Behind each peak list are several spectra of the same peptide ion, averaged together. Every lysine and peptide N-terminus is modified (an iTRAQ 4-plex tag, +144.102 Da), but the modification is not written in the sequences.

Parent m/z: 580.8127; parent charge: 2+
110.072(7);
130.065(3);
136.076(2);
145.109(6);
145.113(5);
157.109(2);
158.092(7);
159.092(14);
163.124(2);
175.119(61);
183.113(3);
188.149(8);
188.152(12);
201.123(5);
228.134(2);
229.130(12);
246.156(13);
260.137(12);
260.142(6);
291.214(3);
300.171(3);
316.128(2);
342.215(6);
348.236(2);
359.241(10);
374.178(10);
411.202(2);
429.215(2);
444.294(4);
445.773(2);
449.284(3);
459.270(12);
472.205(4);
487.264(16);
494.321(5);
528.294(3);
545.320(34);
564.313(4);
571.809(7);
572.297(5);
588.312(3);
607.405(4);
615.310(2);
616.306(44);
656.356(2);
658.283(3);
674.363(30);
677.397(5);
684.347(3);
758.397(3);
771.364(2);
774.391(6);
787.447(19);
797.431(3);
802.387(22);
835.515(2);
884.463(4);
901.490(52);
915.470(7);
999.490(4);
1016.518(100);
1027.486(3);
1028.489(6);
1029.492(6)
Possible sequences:
1) DNLEWLAR, high
Share of listed intensity explained: 65%
Cleavages seen: 7 of 7
Assignments: 145.11 [tag ion], 157.11 [y1-H2O+], 158.09 [y1-NH3+], 159.09 [immonium W], 175.12 [y1+], 228.13 [int(NL)], 229.13 [y2-NH3+], 246.16 [y2+], 260.14 [b1+], 300.17 [int(WL)], 316.13 [int(EW)], 342.22 [y3-NH3+], 359.24 [y3+], 374.18 [b2+], 411.20 [int(LEW-H2O)], 429.22 [int(LEW)], 459.27 [a3+], 487.26 [b3+], 528.29 [y4-NH3+], 545.32 [y4+], 571.81 [p-H2O++], 572.30 [p-NH3++], 588.31 [a4+], 616.31 [b4+], 656.36 [y5-H2O+], 674.36 [y5+], 774.39 [a5+], 787.45 [y6+], 802.39 [b5+], 884.46 [y7-NH3+], 901.49 [y7+], 915.47 [b6+]

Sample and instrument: Sample: Plasmodium falciparum. For these spectra the fragmentation method was HCD.